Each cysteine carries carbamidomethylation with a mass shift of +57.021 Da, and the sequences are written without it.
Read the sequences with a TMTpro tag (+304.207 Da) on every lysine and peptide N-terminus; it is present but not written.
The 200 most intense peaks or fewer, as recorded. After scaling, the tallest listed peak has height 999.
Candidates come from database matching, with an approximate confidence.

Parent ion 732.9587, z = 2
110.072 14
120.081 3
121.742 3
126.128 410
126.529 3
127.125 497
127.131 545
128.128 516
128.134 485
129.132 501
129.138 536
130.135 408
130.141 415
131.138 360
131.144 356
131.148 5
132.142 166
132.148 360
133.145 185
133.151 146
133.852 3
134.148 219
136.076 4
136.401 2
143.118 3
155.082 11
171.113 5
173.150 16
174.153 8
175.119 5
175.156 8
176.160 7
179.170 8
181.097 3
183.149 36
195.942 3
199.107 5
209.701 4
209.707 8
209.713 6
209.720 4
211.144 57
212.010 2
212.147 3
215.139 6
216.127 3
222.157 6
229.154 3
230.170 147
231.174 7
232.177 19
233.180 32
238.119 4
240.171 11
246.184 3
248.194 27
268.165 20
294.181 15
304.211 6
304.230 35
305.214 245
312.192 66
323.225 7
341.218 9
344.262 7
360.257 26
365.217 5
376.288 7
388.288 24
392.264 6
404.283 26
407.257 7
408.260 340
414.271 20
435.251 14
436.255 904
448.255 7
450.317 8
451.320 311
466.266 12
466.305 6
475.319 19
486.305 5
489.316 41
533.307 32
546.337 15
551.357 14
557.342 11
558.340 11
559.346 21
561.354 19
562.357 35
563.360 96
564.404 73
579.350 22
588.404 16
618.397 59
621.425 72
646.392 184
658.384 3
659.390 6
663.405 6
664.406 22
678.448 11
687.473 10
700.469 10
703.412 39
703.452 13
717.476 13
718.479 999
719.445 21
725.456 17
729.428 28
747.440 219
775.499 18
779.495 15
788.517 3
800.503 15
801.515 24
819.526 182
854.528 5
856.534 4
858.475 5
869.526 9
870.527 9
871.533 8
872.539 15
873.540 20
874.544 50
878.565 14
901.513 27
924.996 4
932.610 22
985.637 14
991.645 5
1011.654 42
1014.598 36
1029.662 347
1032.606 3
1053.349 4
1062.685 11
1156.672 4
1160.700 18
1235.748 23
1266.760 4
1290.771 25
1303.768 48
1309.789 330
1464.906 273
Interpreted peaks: {"718.48": "y4", "436.26": "b1", "127.13": "tag reporter", "129.14": "tag reporter", "128.13": "tag reporter", "129.13": "tag reporter", "127.13": "tag reporter", "128.13": "tag reporter", "130.14": "tag reporter", "126.13": "tag reporter", "130.14": "tag reporter", "132.15": "tag reporter", "131.14": "tag reporter", "131.14": "tag reporter", "1029.66": "y7", "408.26": "a1", "451.32": "y1", "1464.91": "p", "305.21": "intact tag", "747.44": "b4", "134.15": "tag reporter", "133.15": "tag reporter", "646.39": "b3", "819.53": "y5", "132.14": "tag reporter", "133.15": "tag reporter", "564.40": "y2", "621.43": "y3", "312.19": "int(PLT)", "618.40": "a3", "211.14": "int(PL)", "1011.65": "y7-H2O", "1014.60": "b7", "183.15": "int(PL-CO)", "533.31": "b2", "729.43": "b4-H2O", "901.51": "b6", "801.52": "y5-H2O", "932.61": "y6", "579.35": "int(PLTPGI)", "719.45": "a4", "268.17": "int(PGI)", "294.18": "int(PLT-H2O)", "466.27": "int(PLTPG)", "155.08": "int(PG)", "700.47": "y4-H2O", "215.14": "int(LT)", "199.11": "int(TP)", "171.11": "int(GI)", "131.15": "tag reporter", "181.10": "int(TP-H2O)", "212.15": "int(PL) 13C", "143.12": "int(GI-CO)"}
Match: MPLTPGIK
Reliability: high
Chemical formula: C55[13C]14H119N11[15N]4O16S | Explained intensity: 86% | Backbone bonds with an ion: 7 of 7 | Protein: Calcium-transporting ATPase (ATP2A2, A0A9F2R1C7) | Species: Python bivittatus

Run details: Species: Python bivittatus. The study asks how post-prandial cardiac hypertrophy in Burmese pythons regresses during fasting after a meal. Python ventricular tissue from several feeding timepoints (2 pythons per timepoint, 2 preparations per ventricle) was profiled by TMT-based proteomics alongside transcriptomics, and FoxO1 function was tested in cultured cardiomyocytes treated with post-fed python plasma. Sample details: material: heart ventricle tissue; mixed: pooled feeding timepoints (TMT multiplex). The proteins underwent trypsin digestion. For these measurements the instrument was Q Exactive HF-X. Peaks come from MaxQuant's processed lists, in which most multiply charged fragments are given as 1+.